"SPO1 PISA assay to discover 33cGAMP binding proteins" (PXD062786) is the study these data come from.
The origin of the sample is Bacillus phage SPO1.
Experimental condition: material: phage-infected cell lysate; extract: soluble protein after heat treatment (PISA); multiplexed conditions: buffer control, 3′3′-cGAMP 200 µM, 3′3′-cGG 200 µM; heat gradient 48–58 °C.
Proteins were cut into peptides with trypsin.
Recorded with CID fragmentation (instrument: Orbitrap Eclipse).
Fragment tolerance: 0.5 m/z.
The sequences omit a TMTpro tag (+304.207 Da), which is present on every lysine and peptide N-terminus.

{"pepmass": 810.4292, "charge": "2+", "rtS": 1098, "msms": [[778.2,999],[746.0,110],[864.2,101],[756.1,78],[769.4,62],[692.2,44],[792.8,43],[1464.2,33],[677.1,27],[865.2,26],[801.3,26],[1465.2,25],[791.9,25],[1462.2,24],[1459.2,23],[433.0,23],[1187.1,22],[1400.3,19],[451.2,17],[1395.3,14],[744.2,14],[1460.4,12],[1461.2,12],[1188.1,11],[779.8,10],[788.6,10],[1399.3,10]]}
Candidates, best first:
  QTSQDGTM(+15.99)K, 0.90
Chemical formula: C54[13C]14H116N14[15N]4O24S
Monoisotopic mass: 1618.8482 Da
Precursor mass error: -2.7 ppm
Backbone bonds with an ion: 2 of 8
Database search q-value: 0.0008
Observed mass: 1618.844 Da
Order not shown by the fragments: Q1-D5, G6-M8
Fragment ions: 451.2 (y1), 756.1 (y4), 801.3 (precursor-H2O^2), 864.2 (b5), 865.2 (b5 13C)